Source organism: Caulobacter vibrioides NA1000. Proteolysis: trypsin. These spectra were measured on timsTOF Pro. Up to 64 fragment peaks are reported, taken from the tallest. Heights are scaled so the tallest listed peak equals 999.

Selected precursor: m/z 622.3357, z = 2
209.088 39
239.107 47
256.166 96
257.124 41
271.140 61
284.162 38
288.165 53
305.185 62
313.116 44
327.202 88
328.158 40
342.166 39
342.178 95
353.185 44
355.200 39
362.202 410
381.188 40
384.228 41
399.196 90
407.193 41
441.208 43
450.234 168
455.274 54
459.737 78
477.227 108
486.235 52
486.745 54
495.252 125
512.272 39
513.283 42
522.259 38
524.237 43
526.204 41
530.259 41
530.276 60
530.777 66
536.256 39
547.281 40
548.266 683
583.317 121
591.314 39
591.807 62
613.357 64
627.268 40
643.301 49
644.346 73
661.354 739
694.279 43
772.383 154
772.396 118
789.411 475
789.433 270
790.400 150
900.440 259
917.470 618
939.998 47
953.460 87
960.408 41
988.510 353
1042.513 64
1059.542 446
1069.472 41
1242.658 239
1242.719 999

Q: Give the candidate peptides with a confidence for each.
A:
1. ALAAQQIADGSAK	99%

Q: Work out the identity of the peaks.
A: 661.354 y7, 548.266 y6, 917.470 y9, 789.411 y8, 1059.542 y11, 362.202 y4, 988.510 y10, 900.440 y9-NH3, 450.234 y9-H2O 2+, 772.383 y8-NH3, 583.317 b6, 477.227 y5, 256.166 b3, 399.196 int AAQQ, 327.202 b4, 530.777 y11 2+ iso1, 1042.513 y11-NH3, 305.185 y3, 271.140 int AAQ, 530.276 y11 2+, 486.235 y10-NH3 2+, 257.124 int QQ, 384.228 int LAAQ, 530.259 y6-H2O

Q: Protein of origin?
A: Acetyl-CoA acetyltransferase (CCNA_00544, A0A0H3C5Q0), residues 96 to 108.